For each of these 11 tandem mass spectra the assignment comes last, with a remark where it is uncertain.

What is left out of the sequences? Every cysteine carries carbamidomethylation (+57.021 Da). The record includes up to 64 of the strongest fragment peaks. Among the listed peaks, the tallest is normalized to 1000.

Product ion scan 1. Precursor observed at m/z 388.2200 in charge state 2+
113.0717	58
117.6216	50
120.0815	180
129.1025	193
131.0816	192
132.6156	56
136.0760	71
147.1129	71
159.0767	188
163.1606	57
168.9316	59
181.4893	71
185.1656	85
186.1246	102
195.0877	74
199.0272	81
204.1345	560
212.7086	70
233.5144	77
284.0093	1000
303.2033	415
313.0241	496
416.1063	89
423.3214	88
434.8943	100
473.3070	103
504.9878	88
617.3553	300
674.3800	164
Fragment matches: y1 +K 147.1129, y2 +G 204.1345, y3 +V 303.2033, y5 +GL 473.3070, y8 +GGS 674.3800, b2 +TG 159.0767, y1-H2O 129.1025, y2-H2O 186.1246, a2 131.0816
Sequence: TGGSGLVGK, 0.99
Mods: none; Molecular formula: C32H58N10O12; Precursor mass error: +2.4 ppm; Matched intensity: 39%; Protein match: GDP-L-fucose synthase (GFUS, Q13630)

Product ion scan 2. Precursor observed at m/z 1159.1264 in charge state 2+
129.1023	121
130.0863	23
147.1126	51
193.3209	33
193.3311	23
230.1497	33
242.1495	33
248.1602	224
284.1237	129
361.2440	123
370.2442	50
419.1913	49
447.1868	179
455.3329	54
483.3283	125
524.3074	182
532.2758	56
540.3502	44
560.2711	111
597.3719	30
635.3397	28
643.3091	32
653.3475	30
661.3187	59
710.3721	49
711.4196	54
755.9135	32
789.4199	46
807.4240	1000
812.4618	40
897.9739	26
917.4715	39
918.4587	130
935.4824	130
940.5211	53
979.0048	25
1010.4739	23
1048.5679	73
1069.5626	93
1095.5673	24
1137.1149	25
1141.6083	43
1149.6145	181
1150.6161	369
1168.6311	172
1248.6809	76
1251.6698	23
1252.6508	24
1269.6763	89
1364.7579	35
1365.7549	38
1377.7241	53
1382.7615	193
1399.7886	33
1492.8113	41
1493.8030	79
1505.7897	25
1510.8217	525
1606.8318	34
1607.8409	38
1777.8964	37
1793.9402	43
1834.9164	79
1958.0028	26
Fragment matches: y1 +K 147.1126, y2 +T 248.1602, y3 +I 361.2440, y4 +Y 524.3074, y5 +E 653.3475, y6 +G 710.3721, y7 +P 807.4240, y8 +Q 935.4824, y9 +L 1048.5679, y10 +T 1149.6145, y11 +V 1248.6809, y12 +E 1377.7241, y13 +Q 1505.7897, y14 +T 1606.8318, y16 +GN 1777.8964, y17 +G 1834.9164, b4 370.2442, b5 +L 483.3283, b6 +G 540.3502, b7 +G 597.3719, b8 +N 711.4196, b9 +T 812.4618, b10 +Q 940.5211, b11 +E 1069.5626, b12 +V 1168.6311, b13 +T 1269.6763, b13++ 635.3397, b14 +L 1382.7615, b15 +Q 1510.8217, b15++ 755.9135, b18 +PGE 1793.9402, b19++ +Y 979.0048, y1-H2O 129.1023, y1-NH3 130.0863, y2-H2O 230.1497, y7-H2O 789.4199, y8-H2O 917.4715, y8-NH3 918.4587, b13-H2O 1251.6698, b13-NH3 1252.6508, b14-H2O 1364.7579, b15-H2O 1492.8113, b15-NH3 1493.8030, a5 455.3329, p-NH3++ 1150.6161, LQ internal 242.1495, PGE internal 284.1237, PGEY internal 447.1868, PGEYI internal 560.2711, PGEYIT internal 661.3187, b14-H2O 13C 1365.7549, y14 13C 1607.8409
Sequence: KLGALGGNTQEVTLQPGEYITK, 0.99
Mods: none; Molecular formula: C102H169N27O34; Precursor mass error: +2.5 ppm; Matched intensity: 93%; Protein match: Pancreatic adenocarcinoma up-regulated factor (ZG16B, Q96DA0)

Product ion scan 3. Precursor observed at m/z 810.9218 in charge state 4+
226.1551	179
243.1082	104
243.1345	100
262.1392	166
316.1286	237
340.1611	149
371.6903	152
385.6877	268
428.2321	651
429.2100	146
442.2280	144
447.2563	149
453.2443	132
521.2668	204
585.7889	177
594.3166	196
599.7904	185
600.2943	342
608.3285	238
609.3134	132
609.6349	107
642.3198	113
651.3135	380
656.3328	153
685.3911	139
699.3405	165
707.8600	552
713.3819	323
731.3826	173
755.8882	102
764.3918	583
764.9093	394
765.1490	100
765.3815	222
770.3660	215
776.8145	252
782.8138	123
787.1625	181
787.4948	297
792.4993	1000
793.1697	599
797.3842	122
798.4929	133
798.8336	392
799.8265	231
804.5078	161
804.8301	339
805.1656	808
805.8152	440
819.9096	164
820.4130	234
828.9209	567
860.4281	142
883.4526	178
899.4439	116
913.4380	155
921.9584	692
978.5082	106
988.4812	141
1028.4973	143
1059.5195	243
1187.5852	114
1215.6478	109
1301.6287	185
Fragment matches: y2 +DK 262.1392, y4 +GK 447.2563, y5 +F 594.3166, y6 +H 731.3826, y7 +E 860.4281, y8 +Q 988.4812, y9 +A 1059.5195, y10 +Q 1187.5852, y11 +N 1301.6287, y11++ 651.3135, y12++ +L 707.8600, y13++ +L 764.3918, y14++ +E 828.9209, y15++ +W 921.9584, y16++ +I 978.5082, y6-H2O 713.3819, y9-H2O++ 521.2668, y10-NH3++ 585.7889, y12-NH3++ 699.3405, y13-NH3++ 755.8882, y14-H2O++ 819.9096, y14-NH3++ 820.4130, y15-NH3++ 913.4380, IWE internal 429.2100
Sequence: [Acetyl]-VVARSMGGKEDLIWELLNQAQEHFGKDK, 0.90
Mods: acetylation on the N-terminus; Molecular formula: C143H226N40O44S; Precursor mass error: +5.7 ppm; Matched intensity: 38%; Protein match: Serotransferrin (TF, P02787)

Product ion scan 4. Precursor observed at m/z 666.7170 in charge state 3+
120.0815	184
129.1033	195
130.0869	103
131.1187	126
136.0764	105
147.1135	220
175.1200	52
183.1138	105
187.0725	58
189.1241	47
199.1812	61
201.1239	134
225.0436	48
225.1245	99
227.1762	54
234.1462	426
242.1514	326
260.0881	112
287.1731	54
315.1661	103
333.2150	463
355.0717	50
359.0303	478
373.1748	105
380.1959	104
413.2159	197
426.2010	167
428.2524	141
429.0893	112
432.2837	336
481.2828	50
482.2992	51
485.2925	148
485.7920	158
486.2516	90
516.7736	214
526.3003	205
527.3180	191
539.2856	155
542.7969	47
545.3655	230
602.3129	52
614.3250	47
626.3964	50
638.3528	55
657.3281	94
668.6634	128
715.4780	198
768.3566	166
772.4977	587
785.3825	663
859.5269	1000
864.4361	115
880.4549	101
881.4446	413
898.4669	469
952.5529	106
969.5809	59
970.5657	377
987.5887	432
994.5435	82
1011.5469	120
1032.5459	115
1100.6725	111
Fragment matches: y1 +K 147.1135, y2 +S 234.1462, y3 +V 333.2150, y4 +V 432.2837, y5 +L 545.3655, y7 +GL 715.4780, y8 +G 772.4977, y9 +S 859.5269, y10 +Q 987.5887, y11 +L 1100.6725, b2 +IQ 242.1514, b4 +GN 413.2159, b5 +L 526.3003, b8 +SGD 785.3825, b9 +L 898.4669, b10 +L 1011.5469, y1-H2O 129.1033, y1-NH3 130.0869, y10-H2O 969.5809, y10-NH3 970.5657, y10-H2O++ 485.2925, b2-NH3 225.1245, b8-NH3 768.3566, b9-H2O 880.4549, b9-NH3 881.4446, LS-H2O internal 183.1138, LL-CO internal 199.1812, LS internal 201.1239, LL internal 227.1762, SGD internal 260.0881, NLS internal 315.1661, LSGD internal 373.1748, y10-H2O++ 13C 485.7920
Sequence: IQGNLSGDLLQSGGLLVVSK, 0.99
Mods: none; Molecular formula: C87H152N24O29; Precursor mass error: +6.7 ppm; Matched intensity: 72%; Protein match: Prostamide/prostaglandin F synthase (PRXL2B, Q8TBF2)

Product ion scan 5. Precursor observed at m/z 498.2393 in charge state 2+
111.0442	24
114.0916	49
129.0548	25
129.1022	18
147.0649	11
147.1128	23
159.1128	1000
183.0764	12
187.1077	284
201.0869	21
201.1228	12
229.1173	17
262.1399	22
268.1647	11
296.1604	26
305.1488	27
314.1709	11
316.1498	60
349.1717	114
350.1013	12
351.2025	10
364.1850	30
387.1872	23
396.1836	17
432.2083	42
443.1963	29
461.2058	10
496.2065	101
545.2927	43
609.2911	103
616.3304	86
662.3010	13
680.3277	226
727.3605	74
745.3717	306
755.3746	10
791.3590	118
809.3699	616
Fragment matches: y1 +K 147.1128, y2 +D 262.1399, y3 +S 349.1717, y4 +M[Oxidation] 496.2065, y5 +L 609.2911, y5++ 305.1488, y6 +A 680.3277, y7 +E 809.3699, b2 +SV 187.1077, b3 +E 316.1498, b4 +A 387.1872, y1-H2O 129.1022, y4-CH4SO 432.2083, y5-CH4SO 545.2927, y6-CH4SO 616.3304, y7-CH4SO 745.3717, y7-H2O 791.3590, y7-H2O++ 396.1836, a2 159.1128, EA-H2O internal 183.0764, EA internal 201.0869, VE-CO internal 201.1228, VE internal 229.1173, EAL-H2O internal 296.1604, EAL internal 314.1709, M[Oxidation]SD internal 350.1013, EALM[Oxidation] internal 461.2058
Sequence: SVEALM[Oxidation]SDK, 0.99
Mods: oxidation on M6; Molecular formula: C40H70N10O17S; Precursor mass error: -0.1 ppm; Matched intensity: 92%; Protein match: Homeobox protein MSX-2 (MSX2, P35548)

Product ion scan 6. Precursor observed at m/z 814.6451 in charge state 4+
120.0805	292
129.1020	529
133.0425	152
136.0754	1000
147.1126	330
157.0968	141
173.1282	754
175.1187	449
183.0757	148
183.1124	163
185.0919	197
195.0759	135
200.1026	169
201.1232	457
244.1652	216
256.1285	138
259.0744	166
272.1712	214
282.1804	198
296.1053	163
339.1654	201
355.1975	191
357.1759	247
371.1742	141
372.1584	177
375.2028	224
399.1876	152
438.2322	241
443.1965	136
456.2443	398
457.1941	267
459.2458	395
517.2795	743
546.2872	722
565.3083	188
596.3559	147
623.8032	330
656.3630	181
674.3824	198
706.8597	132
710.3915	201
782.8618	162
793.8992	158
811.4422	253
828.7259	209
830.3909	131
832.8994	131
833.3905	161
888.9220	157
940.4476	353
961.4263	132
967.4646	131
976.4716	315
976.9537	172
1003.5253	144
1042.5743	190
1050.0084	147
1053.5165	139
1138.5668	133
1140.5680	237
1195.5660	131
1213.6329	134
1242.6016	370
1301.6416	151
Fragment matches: y1 +K 147.1126, y5 546.2872, y7 +HK 811.4422, b2 +SL 201.1232, y1-H2O 129.1020, b2-H2O 183.1124, b4-H2O 357.1759, b5-H2O 456.2443, b7-H2O 656.3630, a2 173.1282, imm. F 120.0805, imm. C(cam) 133.0425, imm. Y 136.0754
Sequence: SLSSVVTVPSSNFGTQTYTCNVDHKPSNTK, 0.60

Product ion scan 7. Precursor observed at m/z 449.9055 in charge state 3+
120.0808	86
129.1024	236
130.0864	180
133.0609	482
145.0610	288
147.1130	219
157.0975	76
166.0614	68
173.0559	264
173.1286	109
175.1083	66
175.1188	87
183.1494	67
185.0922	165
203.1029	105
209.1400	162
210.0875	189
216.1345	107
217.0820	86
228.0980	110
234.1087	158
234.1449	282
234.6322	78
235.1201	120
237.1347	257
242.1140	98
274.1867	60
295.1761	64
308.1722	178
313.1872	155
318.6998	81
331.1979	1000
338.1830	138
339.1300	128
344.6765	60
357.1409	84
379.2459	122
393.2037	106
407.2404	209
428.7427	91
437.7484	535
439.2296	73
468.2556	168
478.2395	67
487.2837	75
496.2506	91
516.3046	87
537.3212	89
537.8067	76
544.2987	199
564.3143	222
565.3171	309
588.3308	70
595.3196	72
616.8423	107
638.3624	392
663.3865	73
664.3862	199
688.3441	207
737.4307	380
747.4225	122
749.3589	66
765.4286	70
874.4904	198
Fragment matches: y1 +K 147.1130, y2 +S 234.1449, y3 +P 331.1979, y4 +H 468.2556, y4++ 234.6322, y6 +GI 638.3624, y7 +V 737.4307, y8 +H 874.4904, y8++ 437.7484, y9++ +V 487.2837, y10++ +T 537.8067, y11++ +T 588.3308, y12++ +G 616.8423, b2 +N[Deamidated]G 173.0559, y1-H2O 129.1024, y1-NH3 130.0864, y2-H2O 216.1345, y3-H2O 313.1872, y3-H2O++ 157.0975, y5-NH3 564.3143, y8-H2O++ 428.7427, b4-H2O 357.1409, b8-H2O 749.3589, a2 145.0610, TT-CO internal 175.1083, PS internal 185.0922, TT internal 203.1029, VH-CO internal 209.1400, HP internal 235.1201, VH internal 237.1347, GIH internal 308.1722, TVH internal 338.1830, HVGI internal 407.2404, TTVH internal 439.2296
Sequence: N[Deamidated]GTTVHVGIHPSK, 0.99
Mods: deamidation on N1; Molecular formula: C58H94N18O19; Precursor mass error: +0.3 ppm; Matched intensity: 65%

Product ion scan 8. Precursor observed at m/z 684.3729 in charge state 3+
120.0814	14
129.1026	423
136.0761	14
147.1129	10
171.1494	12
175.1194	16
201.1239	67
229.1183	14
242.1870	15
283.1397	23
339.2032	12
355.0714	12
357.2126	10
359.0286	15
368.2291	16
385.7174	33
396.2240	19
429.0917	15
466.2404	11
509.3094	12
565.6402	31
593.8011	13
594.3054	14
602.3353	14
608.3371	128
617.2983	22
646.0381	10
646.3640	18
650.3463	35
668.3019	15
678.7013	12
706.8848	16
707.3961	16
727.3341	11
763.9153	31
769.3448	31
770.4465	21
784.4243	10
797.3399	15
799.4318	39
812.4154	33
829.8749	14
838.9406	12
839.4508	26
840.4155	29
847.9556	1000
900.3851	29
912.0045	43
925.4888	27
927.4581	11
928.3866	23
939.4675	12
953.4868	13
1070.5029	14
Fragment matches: y7++ 385.7174, y11++ 593.8011, y12++ +L 650.3463, y13++ +I 706.8848, y14++ +N 763.9153, y15++ +A 799.4318, y16++ +P 847.9556, y16+++ 565.6402, y17++ +K 912.0045, y17+++ 608.3371, b2 +DL 229.1183, b3 +K 357.2126, y9-NH3 939.4675, y10-NH3 1070.5029, y16-H2O++ 838.9406, y16-NH3++ 839.4508, b3-H2O 339.2032, a2 201.1239, p-NH3+++ 678.7013, LK internal 242.1870, PAN internal 283.1397, PANI internal 396.2240, PANIL internal 509.3094, y11++ 13C 594.3054
Sequence: DLKPANILVMGEGPERGRV, 0.90
Mods: none; Molecular formula: C88H151N27O27S; Precursor mass error: -1.2 ppm; Matched intensity: 64%

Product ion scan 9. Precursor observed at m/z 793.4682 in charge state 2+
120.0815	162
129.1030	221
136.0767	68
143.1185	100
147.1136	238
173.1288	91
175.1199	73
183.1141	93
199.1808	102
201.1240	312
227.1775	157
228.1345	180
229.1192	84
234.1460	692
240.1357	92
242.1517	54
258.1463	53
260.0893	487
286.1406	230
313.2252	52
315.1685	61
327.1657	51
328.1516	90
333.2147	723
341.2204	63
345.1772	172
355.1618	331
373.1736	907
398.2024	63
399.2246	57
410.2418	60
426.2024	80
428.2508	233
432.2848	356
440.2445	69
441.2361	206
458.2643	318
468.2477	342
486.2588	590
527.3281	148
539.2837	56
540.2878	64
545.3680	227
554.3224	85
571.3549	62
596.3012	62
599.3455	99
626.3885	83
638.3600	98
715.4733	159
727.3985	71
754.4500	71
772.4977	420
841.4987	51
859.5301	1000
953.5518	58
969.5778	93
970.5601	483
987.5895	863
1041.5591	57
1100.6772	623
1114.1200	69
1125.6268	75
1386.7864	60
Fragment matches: y1 +K 147.1136, y2 +S 234.1460, y3 +V 333.2147, y4 +V 432.2848, y5 +L 545.3680, y7 +GL 715.4733, y8 +G 772.4977, y9 +S 859.5301, y10 +Q 987.5895, y11 +L 1100.6772, b2 +LS 201.1240, b3 +G 258.1463, b4 +D 373.1736, b5 +L 486.2588, b6 +L 599.3455, b7 +Q 727.3985, b11 1041.5591, y1-H2O 129.1030, y10-H2O 969.5778, y10-NH3 970.5601, b2-H2O 183.1141, b3-H2O 240.1357, b4-H2O 355.1618, b5-H2O 468.2477, a2 173.1288, a4 345.1772, a5 458.2643, LL-CO internal 199.1808, LL internal 227.1775, GGL internal 228.1345, DL internal 229.1192, LQ internal 242.1517, SGD internal 260.0893, GDL internal 286.1406, SGGL internal 315.1685, GGLL internal 341.2204, GDLL internal 399.2246
Sequence: LSGDLLQSGGLLVVSK, 0.99
Mods: none; Molecular formula: C70H124N18O23; Precursor mass error: +8.3 ppm; Matched intensity: 83%; Protein match: Prostamide/prostaglandin F synthase (PRXL2B, Q8TBF2)

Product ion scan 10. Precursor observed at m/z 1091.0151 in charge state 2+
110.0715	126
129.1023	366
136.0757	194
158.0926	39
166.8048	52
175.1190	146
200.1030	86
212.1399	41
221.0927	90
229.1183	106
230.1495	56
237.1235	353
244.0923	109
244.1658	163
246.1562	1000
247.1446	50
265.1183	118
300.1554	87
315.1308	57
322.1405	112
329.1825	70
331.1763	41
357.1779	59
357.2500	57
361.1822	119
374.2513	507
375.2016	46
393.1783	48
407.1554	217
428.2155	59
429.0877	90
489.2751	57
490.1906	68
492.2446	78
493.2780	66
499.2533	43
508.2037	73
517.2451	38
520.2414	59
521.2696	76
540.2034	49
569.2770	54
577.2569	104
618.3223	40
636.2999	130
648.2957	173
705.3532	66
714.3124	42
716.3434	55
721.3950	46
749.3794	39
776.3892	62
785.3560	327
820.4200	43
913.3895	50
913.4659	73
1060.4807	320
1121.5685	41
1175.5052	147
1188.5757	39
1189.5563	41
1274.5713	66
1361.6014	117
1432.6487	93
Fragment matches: y1 +R 175.1190, y2 +A 246.1562, y3 +D 361.1822, y5 +SE 577.2569, y6 +A 648.2957, y7 +H 785.3560, y9 +FQ 1060.4807, y10 +D 1175.5052, y11 +V 1274.5713, y12 +S 1361.6014, y13 +A 1432.6487, b2 +KT 230.1495, b5 +YGA 521.2696, b6 +D 636.2999, b7 +L 749.3794, b8 +A 820.4200, y1-NH3 158.0926, b2-H2O 212.1399, b3-H2O 375.2016, a5 493.2780, YG internal 221.0927, DL internal 229.1183, TY-CO internal 237.1235, GAD internal 244.0923, TY internal 265.1183, ADL internal 300.1554, TYG internal 322.1405, GADL internal 357.1779, TYGA internal 393.1783, YGAD internal 407.1554, imm. H 110.0715, imm. Y 136.0757
Sequence: KTYGADLASVDFQHASEDAR, 0.99
Mods: none; Molecular formula: C93H141N27O34; Precursor mass error: +1.0 ppm; Matched intensity: 64%; Protein match: Leukocyte elastase inhibitor (SERPINB1, P30740)

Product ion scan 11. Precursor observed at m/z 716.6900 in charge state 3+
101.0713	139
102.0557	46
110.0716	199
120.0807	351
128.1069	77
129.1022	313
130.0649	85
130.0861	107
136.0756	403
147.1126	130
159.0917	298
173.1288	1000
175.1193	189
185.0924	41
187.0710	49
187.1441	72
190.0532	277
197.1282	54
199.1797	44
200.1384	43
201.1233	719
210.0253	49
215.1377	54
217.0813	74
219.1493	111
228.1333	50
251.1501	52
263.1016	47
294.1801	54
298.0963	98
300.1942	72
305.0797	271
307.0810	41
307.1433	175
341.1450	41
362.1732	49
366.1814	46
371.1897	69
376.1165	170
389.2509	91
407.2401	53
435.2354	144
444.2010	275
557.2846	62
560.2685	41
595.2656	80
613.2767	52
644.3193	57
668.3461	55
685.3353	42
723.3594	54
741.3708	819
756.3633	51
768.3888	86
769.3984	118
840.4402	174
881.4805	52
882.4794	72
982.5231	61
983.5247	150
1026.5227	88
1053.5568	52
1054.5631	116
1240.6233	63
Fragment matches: y1 +K 147.1126, y2 +C 307.1433, y3 +H 444.2010, y4 +I 557.2846, y5 +S 644.3193, y6 +P 741.3708, y6++ 371.1897, y7 +V 840.4402, y8 +W 1026.5227, b2 +TV 201.1233, b3 +V 300.1942, y1-H2O 129.1022, y1-NH3 130.0861, y6-H2O 723.3594, a2 173.1288, PS internal 185.0924, VP internal 197.1282, NL-CO internal 200.1384, DT internal 217.0813, NL internal 228.1333, IH internal 251.1501, FD internal 263.1016, HC internal 298.0963, VFD internal 362.1732, PSIH internal 435.2354, PSIHC internal 595.2656, imm. H 110.0716, imm. F 120.0807, imm. W 159.0917
Sequence: TVVFDTGSSNLWVPSIHCK as its M+1 isotope, 0.75 / TVVFDTGSSN[Deamidated]LWVPSIHCK, 0.15
Either deamidation, or the instrument picked a heavier isotope.
Protein match: Cathepsin D (CTSD, P07339)

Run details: The biological source of the sample is Homo sapiens. The spectra were recorded with HCD fragmentation.